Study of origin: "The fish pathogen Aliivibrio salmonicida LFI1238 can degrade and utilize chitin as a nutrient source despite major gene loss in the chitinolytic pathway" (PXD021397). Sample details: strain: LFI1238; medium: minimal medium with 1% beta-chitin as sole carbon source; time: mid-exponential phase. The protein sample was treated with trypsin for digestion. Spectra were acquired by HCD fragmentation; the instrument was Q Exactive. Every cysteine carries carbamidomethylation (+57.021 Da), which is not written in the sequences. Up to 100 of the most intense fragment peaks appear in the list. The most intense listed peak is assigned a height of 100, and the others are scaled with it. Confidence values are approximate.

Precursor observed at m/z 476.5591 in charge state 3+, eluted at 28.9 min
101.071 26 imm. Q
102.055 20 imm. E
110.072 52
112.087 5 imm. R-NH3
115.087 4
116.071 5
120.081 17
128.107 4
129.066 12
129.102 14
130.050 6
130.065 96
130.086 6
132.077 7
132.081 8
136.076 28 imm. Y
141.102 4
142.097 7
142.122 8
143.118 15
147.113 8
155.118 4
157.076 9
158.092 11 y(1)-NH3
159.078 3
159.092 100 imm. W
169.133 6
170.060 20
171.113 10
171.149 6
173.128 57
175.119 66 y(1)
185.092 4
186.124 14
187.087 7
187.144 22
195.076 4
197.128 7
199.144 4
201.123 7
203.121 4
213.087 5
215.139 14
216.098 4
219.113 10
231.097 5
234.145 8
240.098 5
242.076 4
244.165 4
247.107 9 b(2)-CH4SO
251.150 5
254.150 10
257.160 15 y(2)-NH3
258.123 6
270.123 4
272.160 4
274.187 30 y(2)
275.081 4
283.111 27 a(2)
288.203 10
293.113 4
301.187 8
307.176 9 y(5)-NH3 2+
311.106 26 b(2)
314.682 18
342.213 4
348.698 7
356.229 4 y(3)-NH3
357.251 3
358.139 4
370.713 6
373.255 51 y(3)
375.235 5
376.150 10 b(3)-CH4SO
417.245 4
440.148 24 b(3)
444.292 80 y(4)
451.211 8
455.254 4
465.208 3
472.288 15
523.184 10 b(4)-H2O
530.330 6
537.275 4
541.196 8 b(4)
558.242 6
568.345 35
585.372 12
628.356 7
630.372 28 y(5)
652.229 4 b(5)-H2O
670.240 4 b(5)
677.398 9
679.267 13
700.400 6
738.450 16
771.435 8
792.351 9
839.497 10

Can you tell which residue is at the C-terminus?
R = arginine.

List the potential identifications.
{"M(+15.99)YETEQWAVVR": "almost certain"}
Probable second peptide in the scan: ITGIPGIGPK (2+, m/z 476.80): y(1) 147.11, b(2) 215.14, y(2) 244.17, b(3) 272.16, y(3) 301.19, y(6) 568.35, y(8) 738.45, y(9) 839.50